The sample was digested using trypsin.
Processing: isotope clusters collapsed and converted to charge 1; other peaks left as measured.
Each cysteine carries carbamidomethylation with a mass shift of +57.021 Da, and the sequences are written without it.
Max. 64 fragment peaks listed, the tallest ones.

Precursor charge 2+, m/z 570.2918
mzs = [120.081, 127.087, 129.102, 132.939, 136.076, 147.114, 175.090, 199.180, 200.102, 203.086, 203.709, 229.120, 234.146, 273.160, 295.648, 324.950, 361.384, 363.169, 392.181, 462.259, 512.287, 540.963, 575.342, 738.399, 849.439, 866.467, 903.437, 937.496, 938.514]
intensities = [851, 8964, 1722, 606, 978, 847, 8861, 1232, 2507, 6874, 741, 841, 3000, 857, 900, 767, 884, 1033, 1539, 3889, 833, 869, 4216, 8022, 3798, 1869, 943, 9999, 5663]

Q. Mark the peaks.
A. {"129.102": "y1-H2O", "136.076": "Y immonium", "147.114": "y1", "175.090": "a2", "200.102": "AQ internal", "203.086": "b2", "229.120": "LD internal", "234.146": "y2", "363.169": "AQY internal", "392.181": "YLD internal", "462.259": "y4", "575.342": "y5", "738.399": "y6", "849.439": "y7-NH3", "866.467": "y7", "937.496": "y8"}

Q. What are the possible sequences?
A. AMAQYLDLSK
Confidence: 0.99